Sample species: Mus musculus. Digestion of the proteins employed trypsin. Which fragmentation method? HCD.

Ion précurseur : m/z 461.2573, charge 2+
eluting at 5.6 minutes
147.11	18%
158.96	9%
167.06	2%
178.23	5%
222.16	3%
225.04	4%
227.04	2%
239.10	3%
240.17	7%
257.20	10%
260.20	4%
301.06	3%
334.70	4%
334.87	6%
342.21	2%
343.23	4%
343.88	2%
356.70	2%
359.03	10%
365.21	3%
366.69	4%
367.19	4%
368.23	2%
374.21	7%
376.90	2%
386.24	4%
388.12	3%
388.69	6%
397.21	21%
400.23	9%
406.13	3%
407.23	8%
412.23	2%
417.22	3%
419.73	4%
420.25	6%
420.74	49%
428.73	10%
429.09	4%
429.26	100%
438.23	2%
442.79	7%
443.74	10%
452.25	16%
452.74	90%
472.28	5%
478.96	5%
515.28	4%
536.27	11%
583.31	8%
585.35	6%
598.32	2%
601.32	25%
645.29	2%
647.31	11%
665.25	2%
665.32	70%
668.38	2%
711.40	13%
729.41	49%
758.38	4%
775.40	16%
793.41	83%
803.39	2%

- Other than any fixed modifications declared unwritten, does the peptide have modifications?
  Yes, it is modified: oxidation on M5.

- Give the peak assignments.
  147.11 (y1 +K); 260.20 (y2 +L); 407.23 (y3 +M[Oxidation]); 536.27 (y4 +E); 665.32 (y5 +E); 793.41 (y6 +K); 397.21 (y6++); 257.20 (b2 +KK); 386.24 (b3 +E); 515.28 (b4 +E); 775.40 (b6 +M[Oxidation]L); 343.23 (y3-CH4SO); 472.28 (y4-CH4SO); 601.32 (y5-CH4SO); 647.31 (y5-H2O); 729.41 (y6-CH4SO); 365.21 (y6-CH4SO++); 388.69 (y6-NH3++); 240.17 (b2-NH3); 368.23 (b3-H2O); 598.32 (b5-CH4SO); 645.29 (b5-NH3); 711.40 (b6-CH4SO); 758.38 (b6-NH3); 429.26 (precursor-CH4SO++); 452.25 (precursor-H2O++); 452.74 (precursor-NH3++); 388.12 (int EEM[Oxidation]-H2O); 406.13 (int EEM[Oxidation])

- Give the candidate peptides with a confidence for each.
  KKEEM[Oxidation]LK (confidence 99%)

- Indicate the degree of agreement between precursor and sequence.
  The calculated m/z equals 461.2573; accordingly, the error equals -0.1 ppm.

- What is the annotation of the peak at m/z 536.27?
  m/z 536.27 is due to y4, that is, the last 4 residues (EMLK), charge 1+.

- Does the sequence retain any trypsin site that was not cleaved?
  n = 2; after K1 and K2.

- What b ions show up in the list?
  b2, b3, b4 and b6.